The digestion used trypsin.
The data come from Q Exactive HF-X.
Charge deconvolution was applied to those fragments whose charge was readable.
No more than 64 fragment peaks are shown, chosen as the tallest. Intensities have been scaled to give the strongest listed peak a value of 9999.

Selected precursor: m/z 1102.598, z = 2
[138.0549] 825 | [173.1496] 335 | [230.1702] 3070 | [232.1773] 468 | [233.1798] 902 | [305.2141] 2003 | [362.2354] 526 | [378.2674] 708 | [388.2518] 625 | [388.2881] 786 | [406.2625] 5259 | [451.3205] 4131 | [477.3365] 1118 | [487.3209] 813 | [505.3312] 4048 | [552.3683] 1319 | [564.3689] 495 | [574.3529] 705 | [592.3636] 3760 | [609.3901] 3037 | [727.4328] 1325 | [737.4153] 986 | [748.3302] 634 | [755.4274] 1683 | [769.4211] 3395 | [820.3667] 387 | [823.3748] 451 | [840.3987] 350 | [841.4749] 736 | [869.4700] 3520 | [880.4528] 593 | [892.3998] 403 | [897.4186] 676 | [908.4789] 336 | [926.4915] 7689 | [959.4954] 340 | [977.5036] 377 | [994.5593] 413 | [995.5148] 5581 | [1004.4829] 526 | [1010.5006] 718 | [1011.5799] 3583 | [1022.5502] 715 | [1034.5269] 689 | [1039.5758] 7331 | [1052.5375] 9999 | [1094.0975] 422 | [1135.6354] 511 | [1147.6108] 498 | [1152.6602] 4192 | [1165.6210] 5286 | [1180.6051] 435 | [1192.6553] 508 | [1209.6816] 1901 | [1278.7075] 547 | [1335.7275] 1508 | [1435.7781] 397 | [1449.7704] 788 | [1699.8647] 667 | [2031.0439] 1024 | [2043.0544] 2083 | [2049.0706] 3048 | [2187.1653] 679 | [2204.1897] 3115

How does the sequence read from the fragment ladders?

The precursor has m/z 1102.598 and charge 2+, which gives a neutral mass of 2203.181 Da.

y ladder (C-terminus first), start = water + proton (19.018):
y1 451.3205: +432.3027 = K(+304.21)
y2 552.3683: +101.0478 = T
y3 609.3901: +57.0218 = G
y4 769.4211: +160.0310 = C(+57.02)
y6 995.5148: +226.0937 = possibly E + P (order not shown)
y7 1052.5375: +57.0227 = G
y8 1165.6210: +113.0835 = L/I
y9 1278.7075: +113.0865 = L/I
y10 1335.7275: +57.0200 = G
y11 1449.7704: +114.0429 = N
y13 1699.8647: +250.0943 = possibly S + Y (order not shown)
MH+ minus the last y ion: 504.32 = possibly L/I + S, or T + V, after taking off the terminal +304.21 (order not shown)

The b-ion series, read from the N-terminus, with a start of 1.007 (one proton):
b1 406.2625: +405.2552 = T with the terminal +304.21
b2 505.3312: +99.0687 = V
b3 592.3636: +87.0324 = S
b4 755.4274: +163.0638 = Y
b5 869.4700: +114.0426 = N
b6 926.4915: +57.0215 = G
b7 1039.5758: +113.0843 = L/I
b8 1152.6602: +113.0844 = L/I
b9 1209.6816: +57.0214 = G
b11 1435.7781: +226.0965 = possibly E + P (order not shown)

That gives [TMTpro]-TVSYNGLLG[226.0965 Da]C[Carbamidomethyl]GTK[TMTpro]; these steps do not settle the rest. Read L as L or I.

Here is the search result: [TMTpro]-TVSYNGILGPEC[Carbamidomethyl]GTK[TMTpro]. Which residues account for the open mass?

226.0965 = PE (calculated 226.095)
Calculated mass 2203.180 Da; observed 2203.181 Da.

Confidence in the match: confident, 99%
Ion assignments:
451.3205	y1
552.3683	y2
609.3901	y3
769.4211	y4
995.5148	y6
1052.5375	y7
1165.6210	y8
1278.7075	y9
1335.7275	y10
1449.7704	y11
1699.8647	y13
406.2625	b1
505.3312	b2
592.3636	b3
755.4274	b4
869.4700	b5
926.4915	b6
1039.5758	b7
1152.6602	b8
1209.6816	b9
1435.7781	b11
880.4528	y5-18
977.5036	y6-18
1034.5269	y7-18
1147.6108	y8-18
487.3209	b2-18
574.3529	b3-18
737.4153	b4-18
908.4789	b6-18
1022.5502	b7-17
1135.6354	b8-17
1192.6553	b9-17
378.2674	a1
477.3365	a2
564.3689	a3
727.4328	a4
841.4749	a5
1011.5799	a7
2204.1897	precursor
305.2141	whole tag